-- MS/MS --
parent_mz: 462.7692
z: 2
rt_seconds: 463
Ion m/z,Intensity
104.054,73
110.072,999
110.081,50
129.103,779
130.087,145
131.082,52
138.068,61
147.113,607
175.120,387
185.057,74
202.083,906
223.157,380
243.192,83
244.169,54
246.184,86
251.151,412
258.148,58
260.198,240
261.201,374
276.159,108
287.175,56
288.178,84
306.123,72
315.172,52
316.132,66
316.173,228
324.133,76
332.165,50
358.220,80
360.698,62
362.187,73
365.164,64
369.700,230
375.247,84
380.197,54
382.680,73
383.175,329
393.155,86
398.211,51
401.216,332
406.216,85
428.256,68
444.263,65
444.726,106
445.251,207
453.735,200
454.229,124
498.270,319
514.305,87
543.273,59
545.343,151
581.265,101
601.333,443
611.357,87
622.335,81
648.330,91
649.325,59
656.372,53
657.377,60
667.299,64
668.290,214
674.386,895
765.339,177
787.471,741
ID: HLEELKR
Assignment confidence: 95%
Modified residues: none | Chemical formula: C40H69N13O12 | Calculated mass: 923.5189 Da
Annotated peaks:
* 110.072 = imm(H)
* 175.120 = y1
* 223.157 = a2
* 251.151 = b2
* 362.187 = b3-18
* 380.197 = b3
* 545.343 = y4
* 656.372 = y5-18
* 674.386 = y5
* 787.471 = y6

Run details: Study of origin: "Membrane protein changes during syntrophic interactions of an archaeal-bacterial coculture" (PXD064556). Species in the dataset: Nitratidesulfovibrio vulgaris str. Hildenborough and Methanococcus maripaludis S2. Recorded for this sample: material: whole cells; medium: CCMA medium, anaerobic, 37 °C; time: stationary phase. Protease: trypsin. Measured on Orbitrap Exploris 480 (HCD).